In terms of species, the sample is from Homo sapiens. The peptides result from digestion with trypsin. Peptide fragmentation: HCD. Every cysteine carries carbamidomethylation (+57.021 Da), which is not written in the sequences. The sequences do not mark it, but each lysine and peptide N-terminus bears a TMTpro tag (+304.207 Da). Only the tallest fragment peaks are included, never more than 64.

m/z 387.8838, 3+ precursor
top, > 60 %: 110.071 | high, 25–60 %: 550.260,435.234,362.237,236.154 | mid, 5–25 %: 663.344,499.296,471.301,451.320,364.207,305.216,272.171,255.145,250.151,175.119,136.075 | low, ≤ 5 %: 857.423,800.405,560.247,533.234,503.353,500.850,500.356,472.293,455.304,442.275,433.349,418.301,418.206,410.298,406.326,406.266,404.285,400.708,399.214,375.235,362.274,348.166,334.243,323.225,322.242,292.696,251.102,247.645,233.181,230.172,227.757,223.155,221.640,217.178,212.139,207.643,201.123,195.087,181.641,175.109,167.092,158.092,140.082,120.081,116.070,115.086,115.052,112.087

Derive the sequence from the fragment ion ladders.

Precursor m/z 387.8838 at 3+ works out to 1160.630 Da neutral mass.

y series, reading in from the C-terminus, initial value water plus a proton (19.018):
y1 175.119: +156.101 = R
y2 272.171: +97.052 = P
y3 435.234: +163.063 = Y
y4 550.260: +115.026 = D
y5 663.344: +113.084 = L/I
y6 800.405: +137.061 = H
Interval from the last y ion to the full peptide (MH+): 361.23 = G with the terminal +304.21

b series, N-terminal residue first, counted from a proton (1.007):
b1 362.237: +361.230 = G with the terminal +304.21
b2 499.296: +137.059 = H

The peptide that matches is GHLDYPR, with a calculated mass of 1160.626 Da. Caveat: nothing in these steps tells L from I.

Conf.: 0.99
Ion assignments: [(110.071, "immonium H"), (112.087, "immonium R-NH3"), (136.075, "immonium Y"), (158.092, "y1-NH3"), (175.119, "y1"), (250.151, "b2^2+"), (255.145, "y2-NH3"), (272.171, "y2"), (305.216, "tag ion"), (334.243, "a1"), (362.237, "b1"), (364.207, "b4^2+"), (400.708, "y6^2+"), (418.206, "y3-NH3"), (435.234, "y3"), (471.301, "a2"), (499.296, "b2"), (533.234, "y4-NH3"), (550.260, "y4"), (663.344, "y5"), (800.405, "y6")]